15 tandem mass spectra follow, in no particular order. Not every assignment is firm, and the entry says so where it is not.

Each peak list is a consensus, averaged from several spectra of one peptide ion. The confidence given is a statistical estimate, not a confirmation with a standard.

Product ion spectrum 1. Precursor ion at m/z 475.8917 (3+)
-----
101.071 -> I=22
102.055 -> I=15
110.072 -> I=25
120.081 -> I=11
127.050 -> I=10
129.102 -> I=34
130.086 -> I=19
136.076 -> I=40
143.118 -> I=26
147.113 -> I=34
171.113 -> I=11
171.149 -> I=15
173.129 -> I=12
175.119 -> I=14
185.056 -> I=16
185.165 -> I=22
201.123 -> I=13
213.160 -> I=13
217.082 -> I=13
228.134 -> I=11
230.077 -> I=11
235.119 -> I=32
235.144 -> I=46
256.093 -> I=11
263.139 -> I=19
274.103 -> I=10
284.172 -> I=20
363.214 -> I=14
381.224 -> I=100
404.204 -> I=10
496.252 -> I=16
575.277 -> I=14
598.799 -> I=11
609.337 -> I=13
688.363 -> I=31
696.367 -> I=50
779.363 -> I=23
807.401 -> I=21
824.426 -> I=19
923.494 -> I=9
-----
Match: NN[Deamidated]GSEVQSLDPHK
Match probability: 90%
Next best: N[Deamidated]NGSEVQSLDPHK, 10%
The fragments leave the site open.
Matched intensity: 64%
Protein: Periplasmic oligopeptide-binding protein OppA (oppA, P23843)
Species: Escherichia coli
Fragment matches (first sequence):
381.22,y3
696.37,y6
147.11,y1
129.10,y1-H2O
235.12,int PH
110.07,imm H
101.07,imm Q
807.40,y7-NH3
284.17,y2
130.09,y1-NH3
824.43,y7
496.25,y4
102.06,imm E
363.21,y3-H2O
201.12,int SL
217.08,int SE
609.34,y5
173.13,int SL-CO
228.13,int VQ
256.09,int GSE-H2O
230.08,b2
598.80,y11²⁺
404.20,y7-NH3²⁺
274.10,int GSE
923.49,y8

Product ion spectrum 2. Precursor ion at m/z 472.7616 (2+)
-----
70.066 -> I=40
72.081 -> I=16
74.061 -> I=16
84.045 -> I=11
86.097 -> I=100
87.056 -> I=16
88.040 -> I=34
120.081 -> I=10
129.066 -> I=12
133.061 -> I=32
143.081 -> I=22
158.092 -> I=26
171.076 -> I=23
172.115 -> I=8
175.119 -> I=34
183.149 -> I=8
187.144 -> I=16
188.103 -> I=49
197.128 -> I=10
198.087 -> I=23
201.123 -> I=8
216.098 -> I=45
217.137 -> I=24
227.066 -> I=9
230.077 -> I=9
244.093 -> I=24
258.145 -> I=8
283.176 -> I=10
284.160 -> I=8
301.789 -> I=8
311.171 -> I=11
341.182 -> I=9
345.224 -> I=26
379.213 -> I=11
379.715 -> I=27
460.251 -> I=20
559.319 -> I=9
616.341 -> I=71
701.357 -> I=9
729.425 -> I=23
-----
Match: NTLGVDAVR
Match probability: 99%
Matched intensity: 59%
Protein: DNA polymerase III subunit delta' (holB, P28631)
Species: Escherichia coli
Fragment matches:
86.10,imm L/I
616.34,y6
188.10,a2
216.10,b2
175.12,y1
88.04,imm D
158.09,y1-NH3
345.22,y3
198.09,b2-H2O
729.43,y7
460.25,y4
87.06,a1
72.08,imm V
74.06,imm T
311.17,b3-H2O
559.32,y5

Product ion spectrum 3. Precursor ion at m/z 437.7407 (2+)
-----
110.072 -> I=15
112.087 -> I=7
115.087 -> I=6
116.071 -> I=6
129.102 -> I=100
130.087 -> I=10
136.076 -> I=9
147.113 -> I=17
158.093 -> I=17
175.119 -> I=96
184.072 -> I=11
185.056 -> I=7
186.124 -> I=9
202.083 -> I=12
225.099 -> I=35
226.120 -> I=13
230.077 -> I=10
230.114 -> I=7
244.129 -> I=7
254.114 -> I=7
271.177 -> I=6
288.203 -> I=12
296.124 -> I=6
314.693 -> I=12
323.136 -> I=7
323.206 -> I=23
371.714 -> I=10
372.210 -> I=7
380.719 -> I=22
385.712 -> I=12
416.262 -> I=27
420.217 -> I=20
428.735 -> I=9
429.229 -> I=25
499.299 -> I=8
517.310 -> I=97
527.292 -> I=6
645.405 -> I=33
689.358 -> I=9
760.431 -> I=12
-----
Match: NDKTQLR
Match probability: 99%
Matched intensity: 60%
Protein: 2,3-bisphosphoglycerate-independent phosphoglycerate mutase (gpmI, P37689)
Species: Escherichia coli
Fragment matches:
517.31,y4
175.12,y1
645.41,y5
416.26,y3
429.23,precursor-NH3²⁺
323.21,y5²⁺
380.72,y6²⁺
158.09,y1-NH3
202.08,a2
760.43,y6
288.20,y2
314.69,y5-NH3²⁺
230.08,b2
371.71,y6-H2O²⁺
428.74,precursor-H2O²⁺
499.30,y4-H2O
244.13,int DK
112.09,imm R-NH3
230.11,b4²⁺
372.21,y6-NH3²⁺
271.18,y2-NH3

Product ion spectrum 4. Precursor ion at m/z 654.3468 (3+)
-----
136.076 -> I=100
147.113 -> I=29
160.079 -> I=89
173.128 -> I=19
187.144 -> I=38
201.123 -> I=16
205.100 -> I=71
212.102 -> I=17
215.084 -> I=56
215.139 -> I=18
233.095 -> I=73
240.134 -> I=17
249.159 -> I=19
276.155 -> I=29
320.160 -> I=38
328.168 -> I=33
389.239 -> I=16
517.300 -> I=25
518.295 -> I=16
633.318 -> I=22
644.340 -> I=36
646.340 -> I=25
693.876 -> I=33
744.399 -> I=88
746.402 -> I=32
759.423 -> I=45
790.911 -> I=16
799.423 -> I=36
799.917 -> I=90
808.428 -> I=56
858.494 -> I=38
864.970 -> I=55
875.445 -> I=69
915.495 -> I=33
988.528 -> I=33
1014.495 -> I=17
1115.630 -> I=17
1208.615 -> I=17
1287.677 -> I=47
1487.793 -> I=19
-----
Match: MTIQTVGDEKVLEQIEK
Match probability: 99%
Matched intensity: 69%
Protein: Acetolactate synthase isozyme 3 small subunit (ilvH, P00894)
Species: Escherichia coli
Fragment matches:
799.92,y14-NH3²⁺
744.40,y13²⁺
233.10,b2
205.10,a2
808.43,y14²⁺
215.08,b2-H2O
864.97,y15²⁺
1287.68,y11
759.42,y6
187.14,int TI-CO
858.49,y7
644.34,y11²⁺
799.42,y14-H2O²⁺
328.17,b3-H2O
693.88,y12²⁺
915.50,y16²⁺
147.11,y1
276.16,y2
517.30,y4
646.34,y5
1487.79,y13
173.13,int TV-CO
215.14,int TI
1115.63,y9
518.30,y4 13C
201.12,int TV
389.24,y3

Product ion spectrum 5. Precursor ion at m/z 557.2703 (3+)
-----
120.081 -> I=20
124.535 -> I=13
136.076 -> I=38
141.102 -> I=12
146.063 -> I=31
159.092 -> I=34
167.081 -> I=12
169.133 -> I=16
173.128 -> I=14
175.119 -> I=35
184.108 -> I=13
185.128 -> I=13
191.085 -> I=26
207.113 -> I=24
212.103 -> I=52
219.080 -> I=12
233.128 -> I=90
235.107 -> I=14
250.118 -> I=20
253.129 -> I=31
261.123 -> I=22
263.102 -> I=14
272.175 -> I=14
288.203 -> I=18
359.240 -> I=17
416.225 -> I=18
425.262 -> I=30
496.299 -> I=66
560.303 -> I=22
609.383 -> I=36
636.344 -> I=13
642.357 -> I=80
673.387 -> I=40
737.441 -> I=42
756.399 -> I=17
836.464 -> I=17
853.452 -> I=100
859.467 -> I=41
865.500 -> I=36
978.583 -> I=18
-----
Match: MSDNDELQQIAHLR
Match probability: 99%
Matched intensity: 27%
Protein: Pyridoxine/pyridoxamine 5'-phosphate oxidase (pdxH, P0AFI7)
Species: Escherichia coli
Fragment matches:
496.30,y4
737.44,y6
609.38,y5
865.50,y7
175.12,y1
425.26,y3
191.09,a2
288.20,y2
978.58,y8
219.08,b2

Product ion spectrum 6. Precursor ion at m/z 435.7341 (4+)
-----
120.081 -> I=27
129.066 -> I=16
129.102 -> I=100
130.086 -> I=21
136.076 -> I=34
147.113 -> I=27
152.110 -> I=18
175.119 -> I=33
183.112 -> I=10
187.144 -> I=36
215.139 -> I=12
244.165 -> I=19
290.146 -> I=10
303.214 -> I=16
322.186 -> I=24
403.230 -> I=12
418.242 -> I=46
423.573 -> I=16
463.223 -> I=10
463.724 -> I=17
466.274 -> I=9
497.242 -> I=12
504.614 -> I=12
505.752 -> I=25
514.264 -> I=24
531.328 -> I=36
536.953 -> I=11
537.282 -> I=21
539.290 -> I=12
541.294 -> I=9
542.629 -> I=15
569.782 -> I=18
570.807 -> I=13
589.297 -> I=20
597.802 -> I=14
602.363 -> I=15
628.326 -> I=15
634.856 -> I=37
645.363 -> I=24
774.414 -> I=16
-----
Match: NNDKGIRPDQALDRK
Match probability: 99%
Matched intensity: 50%
Protein: Protein tas (tas, P0A9T4)
Species: Escherichia coli
Fragment matches:
129.10,y1-H2O
418.24,y3
634.86,y11²⁺
531.33,y4
147.11,y1
505.75,b9²⁺
130.09,y1-NH3
569.78,b10²⁺
152.11,y2²⁺
303.21,y2
423.57,y11³⁺
542.63,y14³⁺
602.36,y5
504.61,y13³⁺
497.24,b9-NH3²⁺
466.27,y12³⁺
541.29,y9-NH3²⁺

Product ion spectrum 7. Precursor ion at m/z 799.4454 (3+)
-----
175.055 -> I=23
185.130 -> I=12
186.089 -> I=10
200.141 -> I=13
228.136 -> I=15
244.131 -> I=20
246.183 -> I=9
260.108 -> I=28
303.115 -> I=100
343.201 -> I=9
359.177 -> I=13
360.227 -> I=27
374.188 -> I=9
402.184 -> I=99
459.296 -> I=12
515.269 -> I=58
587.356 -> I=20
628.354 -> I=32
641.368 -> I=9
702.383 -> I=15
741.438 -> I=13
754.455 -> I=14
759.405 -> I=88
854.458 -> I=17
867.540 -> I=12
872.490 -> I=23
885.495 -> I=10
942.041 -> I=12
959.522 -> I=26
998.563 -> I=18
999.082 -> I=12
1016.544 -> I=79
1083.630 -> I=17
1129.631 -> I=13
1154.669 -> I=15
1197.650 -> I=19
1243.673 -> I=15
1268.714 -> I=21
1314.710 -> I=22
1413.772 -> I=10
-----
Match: [Acetyl]-MQVILLDKVANLGSLGDQVNVK
Match probability: 70%
Next best: MQVILLDK[Acetyl]VANLGSLGDQVNVK, 25%
The fragments leave the site open.
Protein: Large ribosomal subunit protein bL9 (rplI, P0A7R1)
Species: Escherichia coli
Fragment matches (first sequence):
759.41,y7
1016.54,y10
360.23,y3
959.52,y9
872.49,y8
1314.71,y13
587.36,y5
244.13,int DK
702.38,y6
1243.67,y12
228.14,int QV
200.14,int QV-CO
1129.63,y11
459.30,y4
942.04,y18²⁺
885.50,y17²⁺
1413.77,y14
186.09,int AN
343.20,y3-NH3
246.18,y2

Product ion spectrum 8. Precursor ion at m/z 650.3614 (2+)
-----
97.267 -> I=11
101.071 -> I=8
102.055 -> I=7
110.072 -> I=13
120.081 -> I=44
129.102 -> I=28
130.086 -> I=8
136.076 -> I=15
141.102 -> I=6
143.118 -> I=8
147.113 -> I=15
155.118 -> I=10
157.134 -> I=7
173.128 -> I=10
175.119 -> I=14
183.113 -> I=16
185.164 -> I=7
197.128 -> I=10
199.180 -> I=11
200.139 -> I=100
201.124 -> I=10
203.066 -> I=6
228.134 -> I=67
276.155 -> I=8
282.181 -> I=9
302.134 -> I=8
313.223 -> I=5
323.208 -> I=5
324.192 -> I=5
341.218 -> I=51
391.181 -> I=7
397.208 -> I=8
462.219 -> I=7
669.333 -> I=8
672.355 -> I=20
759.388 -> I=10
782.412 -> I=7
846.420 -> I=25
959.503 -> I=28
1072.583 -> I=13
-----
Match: NLILSSPLADEK
Match probability: 99%
Matched intensity: 71%
Protein: Replication restart protein PriA (priA, P17888)
Species: Escherichia coli
Fragment matches:
200.14,a2
228.13,b2
341.22,b3
959.50,y9
129.10,y1-H2O
846.42,y8
672.36,y6
183.11,int LS-H2O
147.11,y1
1072.58,y10
173.13,int LS-CO
759.39,y7
201.12,int LS
282.18,int PLA
130.09,y1-NH3
397.21,int PLAD
276.16,y2
462.22,y4
391.18,y3
102.06,imm E
323.21,b3-H2O
313.22,a3
324.19,b3-NH3

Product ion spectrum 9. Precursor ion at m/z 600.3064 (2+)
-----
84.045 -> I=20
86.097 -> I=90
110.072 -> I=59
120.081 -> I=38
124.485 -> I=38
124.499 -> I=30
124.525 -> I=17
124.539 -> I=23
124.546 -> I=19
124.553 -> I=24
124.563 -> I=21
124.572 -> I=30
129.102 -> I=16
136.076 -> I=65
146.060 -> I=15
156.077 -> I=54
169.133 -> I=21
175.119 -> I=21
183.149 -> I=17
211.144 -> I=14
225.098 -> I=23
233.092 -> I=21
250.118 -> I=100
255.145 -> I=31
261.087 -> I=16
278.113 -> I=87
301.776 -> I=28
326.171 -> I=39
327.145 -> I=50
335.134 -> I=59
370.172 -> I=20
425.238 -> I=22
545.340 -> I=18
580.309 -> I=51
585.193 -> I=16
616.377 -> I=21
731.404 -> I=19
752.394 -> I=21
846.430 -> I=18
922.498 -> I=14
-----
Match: NYGITAPIDVH
Match probability: 99%
Matched intensity: 58%
Protein: Ribulose-phosphate 3-epimerase (rpe, P0AG07)
Species: Escherichia coli
Fragment matches:
250.12,a2
86.10,imm L/I
278.11,b2
136.08,imm Y
335.13,b3
110.07,imm H
156.08,y1
580.31,y5
326.17,int PID
255.15,y2
425.24,int PIDV
752.39,y7
370.17,y3
183.15,int PI-CO
261.09,b2-NH3
211.14,int PI
922.50,y9

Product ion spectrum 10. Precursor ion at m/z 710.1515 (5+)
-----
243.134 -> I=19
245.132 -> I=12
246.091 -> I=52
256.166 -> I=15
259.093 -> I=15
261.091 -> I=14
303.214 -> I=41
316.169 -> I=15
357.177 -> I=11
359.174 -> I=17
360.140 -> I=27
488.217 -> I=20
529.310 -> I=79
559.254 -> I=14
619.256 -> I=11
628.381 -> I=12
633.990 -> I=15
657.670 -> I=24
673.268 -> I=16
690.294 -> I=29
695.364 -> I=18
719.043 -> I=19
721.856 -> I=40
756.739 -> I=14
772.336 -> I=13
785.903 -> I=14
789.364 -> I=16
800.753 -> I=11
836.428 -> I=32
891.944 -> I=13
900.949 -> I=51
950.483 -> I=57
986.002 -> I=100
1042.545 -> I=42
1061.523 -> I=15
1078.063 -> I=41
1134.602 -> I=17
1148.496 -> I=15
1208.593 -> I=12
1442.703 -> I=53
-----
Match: MNLEMAVTEEMLAIAVETKPHFC[Carbamidomethyl]C[Carbamidomethyl]LVPEKR
Match probability: 99%
Matched intensity: 98%
Protein: Pyridoxine 5'-phosphate synthase (pdxJ, P0A794)
Species: Escherichia coli
Fragment matches:
986.00,y16²⁺
529.31,y4
950.48,y15²⁺
1442.70,y11
246.09,b2
900.95,y14²⁺
1042.55,y17²⁺
303.21,y2
1078.06,y18²⁺
721.86,y11²⁺
836.43,y13²⁺
690.29,b6
360.14,int TEE
657.67,y16³⁺
488.22,b4
243.13,int LE
719.04,y18³⁺
695.36,y17³⁺
1134.60,y19²⁺
359.17,b3
789.36,b7
673.27,b6-NH3
259.09,int EE
256.17,int AIA
316.17,int MLA
633.99,y15³⁺
1148.50,b10
1061.52,y8
756.74,y19³⁺
261.09,int EM
785.90,y12²⁺
891.94,y14-H2O²⁺
772.34,b7-NH3
628.38,y5
1208.59,y9
245.13,int ML
619.26,b5
357.18,int NLE

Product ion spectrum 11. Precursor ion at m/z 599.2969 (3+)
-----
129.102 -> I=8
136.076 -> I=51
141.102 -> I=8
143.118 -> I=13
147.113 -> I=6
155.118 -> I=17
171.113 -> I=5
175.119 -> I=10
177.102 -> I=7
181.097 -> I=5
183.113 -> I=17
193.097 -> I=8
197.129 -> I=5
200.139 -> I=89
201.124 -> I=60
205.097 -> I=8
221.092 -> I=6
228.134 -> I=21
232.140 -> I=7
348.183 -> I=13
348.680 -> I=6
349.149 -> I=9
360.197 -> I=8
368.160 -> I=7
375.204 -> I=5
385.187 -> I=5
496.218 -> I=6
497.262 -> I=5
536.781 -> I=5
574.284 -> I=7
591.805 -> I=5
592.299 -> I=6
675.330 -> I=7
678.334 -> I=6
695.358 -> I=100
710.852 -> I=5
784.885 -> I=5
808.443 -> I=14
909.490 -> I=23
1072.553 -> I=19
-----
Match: N[Deamidated]IFGYQYTIPTHQGR
Match probability: 90%
Next best: NIFGYQ[Deamidated]YTIPTHQGR, 10%
The fragments leave the site open.
Matched intensity: 64%
Protein: Tryptophanase (tnaA, P0A853)
Species: Escherichia coli
Fragment matches (first sequence):
695.36,y6
201.12,a2
136.08,imm Y
909.49,y8
1072.55,y9
808.44,y7
348.18,y6²⁺
175.12,y1
349.15,int GYQ
193.10,int GY-CO
360.20,y3
205.10,int FG
368.16,int FGY
177.10,int FG-CO
232.14,y2
348.68,y6²⁺ 13C
592.30,y10-NH3²⁺
496.22,int FGYQ
221.09,int GY
678.33,y6-NH3
710.85,y12²⁺
497.26,y4
591.81,y10-H2O²⁺
536.78,y9²⁺

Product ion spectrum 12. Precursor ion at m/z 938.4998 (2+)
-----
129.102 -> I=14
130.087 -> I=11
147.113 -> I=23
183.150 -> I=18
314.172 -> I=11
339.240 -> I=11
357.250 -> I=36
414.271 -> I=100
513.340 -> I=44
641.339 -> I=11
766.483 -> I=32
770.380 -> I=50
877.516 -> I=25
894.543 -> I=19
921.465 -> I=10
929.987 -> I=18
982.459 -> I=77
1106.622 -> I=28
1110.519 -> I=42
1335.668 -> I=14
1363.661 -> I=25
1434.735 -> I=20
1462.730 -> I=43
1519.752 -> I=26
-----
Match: NAREGIEPDQPGVVGPIK
Match probability: 90%
Matched intensity: 94%
Protein: Aconitate hydratase B (acnB, P36683)
Species: Escherichia coli
Fragment matches:
414.27,y4
982.46,b9
770.38,b7
513.34,y5
1462.73,b14
1110.52,b10
357.25,y3
766.48,y8
1106.62,y11
1519.75,b15
877.52,y9-NH3
1363.66,b13
147.11,y1
1434.74,a14
894.54,y9
929.99,precursor-NH3²⁺
1335.67,a13
129.10,y1-H2O
339.24,y3-H2O
641.34,b6
130.09,y1-NH3

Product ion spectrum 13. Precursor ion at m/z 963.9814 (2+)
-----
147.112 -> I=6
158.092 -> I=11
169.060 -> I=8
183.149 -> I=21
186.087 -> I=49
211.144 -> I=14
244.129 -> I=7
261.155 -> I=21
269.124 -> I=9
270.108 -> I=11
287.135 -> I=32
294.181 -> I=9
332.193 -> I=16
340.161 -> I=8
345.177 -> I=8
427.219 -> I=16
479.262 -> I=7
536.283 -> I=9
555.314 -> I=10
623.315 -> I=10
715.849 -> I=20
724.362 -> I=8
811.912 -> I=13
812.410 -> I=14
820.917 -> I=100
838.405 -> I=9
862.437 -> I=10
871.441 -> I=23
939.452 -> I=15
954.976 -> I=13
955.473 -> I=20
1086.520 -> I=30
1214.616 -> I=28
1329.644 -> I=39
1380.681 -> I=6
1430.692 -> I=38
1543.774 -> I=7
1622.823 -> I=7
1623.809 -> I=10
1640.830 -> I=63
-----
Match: NATPITN[Deamidated]KFTNTSGFANK
Match probability: 99%
Matched intensity: 97%
Protein: Outer membrane porin F (ompF, P02931)
Species: Escherichia coli
Fragment matches:
820.92,y15²⁺
1640.83,y15
186.09,b2
1329.64,y12
1430.69,y13
287.14,b3
1086.52,y10
1214.62,y11
871.44,y16²⁺
183.15,int PI-CO
261.16,y2
955.47,precursor-NH3²⁺
715.85,y13²⁺
427.22,int PITN[Deamidated]
332.19,y3
939.45,y9
211.14,int PI
812.41,y15-NH3²⁺
954.98,precursor-H2O²⁺
811.91,y15-H2O²⁺
158.09,a2
270.11,b3-NH3
1623.81,y15-NH3
862.44,y16-H2O²⁺
555.31,int PITN[Deamidated]K
623.32,y6
536.28,y5
838.41,y8
269.12,b3-H2O
169.06,b2-NH3
724.36,y7
345.18,int TN[Deamidated]K
244.13,y2-NH3
479.26,y4
1543.77,y14
1622.82,y15-H2O
147.11,y1

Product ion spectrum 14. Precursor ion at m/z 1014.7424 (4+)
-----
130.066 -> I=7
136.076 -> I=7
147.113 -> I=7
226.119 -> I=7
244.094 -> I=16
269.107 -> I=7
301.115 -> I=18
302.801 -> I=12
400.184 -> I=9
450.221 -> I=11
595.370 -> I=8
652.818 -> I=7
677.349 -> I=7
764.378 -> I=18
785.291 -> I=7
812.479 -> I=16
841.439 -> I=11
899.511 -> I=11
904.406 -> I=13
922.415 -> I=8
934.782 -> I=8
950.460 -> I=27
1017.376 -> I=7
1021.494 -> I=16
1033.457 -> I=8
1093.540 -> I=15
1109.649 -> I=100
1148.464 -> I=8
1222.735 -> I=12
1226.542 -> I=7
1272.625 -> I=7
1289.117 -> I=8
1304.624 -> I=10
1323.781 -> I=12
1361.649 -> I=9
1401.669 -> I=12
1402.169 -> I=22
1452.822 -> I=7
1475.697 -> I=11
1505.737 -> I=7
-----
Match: NEGVLQLSLNADPQFDEPPKESYC[Carbamidomethyl]EQIIMDHLGLR
Match probability: 60%
Fragment matches:
1402.17,y23²⁺ 13C
301.12,b3
244.09,b2
1093.54,y18²⁺
1401.67,y23²⁺
841.44,b8
400.18,b4
595.37,y5
1289.12,y21²⁺
934.78,y23³⁺
136.08,imm Y

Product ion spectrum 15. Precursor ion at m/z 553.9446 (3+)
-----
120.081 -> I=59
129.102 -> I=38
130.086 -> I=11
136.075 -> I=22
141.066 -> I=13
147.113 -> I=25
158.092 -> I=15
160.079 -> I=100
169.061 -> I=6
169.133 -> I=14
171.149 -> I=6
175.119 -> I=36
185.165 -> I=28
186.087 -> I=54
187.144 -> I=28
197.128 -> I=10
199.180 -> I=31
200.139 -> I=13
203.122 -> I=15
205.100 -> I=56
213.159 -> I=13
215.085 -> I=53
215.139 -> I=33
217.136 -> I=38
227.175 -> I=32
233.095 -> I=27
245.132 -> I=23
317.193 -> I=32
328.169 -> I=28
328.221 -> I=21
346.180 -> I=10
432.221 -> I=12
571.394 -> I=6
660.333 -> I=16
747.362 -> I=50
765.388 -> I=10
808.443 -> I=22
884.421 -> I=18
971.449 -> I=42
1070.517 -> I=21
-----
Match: MTLLMVSHSVEDAAR
Match probability: 99%
Matched intensity: 40%
Protein: Thiamine import ATP-binding protein ThiQ (thiQ, P31548)
Species: Escherichia coli
Fragment matches:
205.10,a2
215.09,b2-H2O
747.36,y7
971.45,y9
175.12,y1
317.19,y3
328.17,b3-H2O
233.10,b2
1070.52,y10
328.22,int TLL
884.42,y8
660.33,y6
158.09,y1-NH3
432.22,y4
346.18,b3

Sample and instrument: In terms of species, the sample is from Escherichia coli. Peptides were fragmented with HCD.